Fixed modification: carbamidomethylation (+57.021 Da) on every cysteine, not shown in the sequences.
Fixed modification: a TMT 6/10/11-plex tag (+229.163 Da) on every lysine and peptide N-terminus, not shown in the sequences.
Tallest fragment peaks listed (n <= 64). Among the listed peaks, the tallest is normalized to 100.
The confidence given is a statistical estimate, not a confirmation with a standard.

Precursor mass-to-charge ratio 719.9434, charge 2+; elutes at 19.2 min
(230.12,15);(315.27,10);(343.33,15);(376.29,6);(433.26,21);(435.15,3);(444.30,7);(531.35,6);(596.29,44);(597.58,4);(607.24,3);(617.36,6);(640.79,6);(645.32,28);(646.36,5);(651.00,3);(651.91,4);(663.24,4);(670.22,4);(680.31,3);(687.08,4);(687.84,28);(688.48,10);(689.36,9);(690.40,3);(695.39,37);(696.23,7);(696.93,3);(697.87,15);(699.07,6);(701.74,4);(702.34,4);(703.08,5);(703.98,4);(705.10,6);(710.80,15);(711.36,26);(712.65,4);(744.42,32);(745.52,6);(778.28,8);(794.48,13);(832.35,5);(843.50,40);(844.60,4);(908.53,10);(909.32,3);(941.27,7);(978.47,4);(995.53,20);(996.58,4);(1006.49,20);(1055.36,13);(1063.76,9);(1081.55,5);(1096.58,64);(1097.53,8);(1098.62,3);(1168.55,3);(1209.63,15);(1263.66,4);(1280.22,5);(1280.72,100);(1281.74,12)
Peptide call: ITSNVVYGK
Est. probability: 0.99
Other possibilities: -
Chemical formula: C60[13C]8H113N13[15N]2O18
Explained intensity: 54%
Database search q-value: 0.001
From protein: Formate acetyltransferase 1 (pflB, P09373)
Location: 607-615
Neutral mass: 1437.872 Da
Peptide ends: one end was not made by the enzyme
Fragment annotation:
* 376.29 = y1
* 433.26 = y2
* 596.29 = y3
* 695.39 = y4
* 794.48 = y5
* 908.53 = y6
* 995.53 = y7
* 1096.58 = y8
* 343.33 = b1
* 444.30 = b2
* 531.35 = b3
* 645.32 = b4
* 744.42 = b5
* 843.50 = b6
* 1006.49 = b7
* 1063.76 = b8
* 315.27 = a1
* 617.36 = a4
* 710.80 = precursor-H2O²⁺
* 646.36 = b4 13C
* 696.23 = y4 13C
* 745.52 = b5 13C
* 844.60 = b6 13C
* 996.58 = y7 13C
* 1097.53 = y8 13C

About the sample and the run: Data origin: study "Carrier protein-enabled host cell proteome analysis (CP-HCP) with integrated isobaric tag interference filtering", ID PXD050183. Species sampled: Escherichia coli. Experimental condition: strain: DH5-alpha; material: cell lysate digest; medium: LB broth. The digestion used trypsin. Recorded with CID fragmentation (instrument: Orbitrap Fusion). Fragment tolerance: 0.5 m/z.